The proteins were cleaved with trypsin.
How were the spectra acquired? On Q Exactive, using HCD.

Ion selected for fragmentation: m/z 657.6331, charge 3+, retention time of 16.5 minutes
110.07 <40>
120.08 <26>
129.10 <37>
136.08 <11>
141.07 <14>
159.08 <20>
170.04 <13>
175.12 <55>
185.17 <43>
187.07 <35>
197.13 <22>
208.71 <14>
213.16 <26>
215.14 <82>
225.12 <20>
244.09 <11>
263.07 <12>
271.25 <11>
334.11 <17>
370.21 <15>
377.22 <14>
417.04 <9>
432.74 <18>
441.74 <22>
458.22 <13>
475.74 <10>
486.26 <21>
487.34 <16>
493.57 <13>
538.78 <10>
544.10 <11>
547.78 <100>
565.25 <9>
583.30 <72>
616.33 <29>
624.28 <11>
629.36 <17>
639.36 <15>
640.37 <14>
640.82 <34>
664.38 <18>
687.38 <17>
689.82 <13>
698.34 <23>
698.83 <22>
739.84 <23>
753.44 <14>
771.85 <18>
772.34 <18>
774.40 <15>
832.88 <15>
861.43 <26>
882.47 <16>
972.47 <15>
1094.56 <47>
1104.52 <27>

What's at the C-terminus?
Arginine, symbol R.

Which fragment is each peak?
175.12 (y1 +R) | 487.34 (y4 +ALK) | 753.44 (y6 +HE) | 377.22 (y6++) | 882.47 (y7 +E) | 441.74 (y7++) | 1094.56 (y9 +PD) | 547.78 (y9++) | 583.30 (y10++ +A) | 640.82 (y11++ +D) | 698.34 (y12++ +D) | 771.85 (y13++ +M(ox)) | 432.74 (y7-H2O++) | 538.78 (y9-H2O++) | 689.82 (y12-NH3++) | 225.12 (b2-H2O) | 215.14 (a2) | 159.08 (int. GE-CO) | 187.07 (int. GE) | 263.07 (int. M(ox)D) | 334.11 (int. GEM(ox)) | 110.07 (imm(H))

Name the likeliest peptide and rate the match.
ELGEM(ox)DDAPDEHEALKR
Certainty: 99%

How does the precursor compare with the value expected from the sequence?
The error is +4.4 ppm relative to the theoretical m/z of 657.6302.

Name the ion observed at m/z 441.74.
The ion observed at m/z 441.74 is y7++. It represents the last 7 residues (EHEALKR), charge 2+.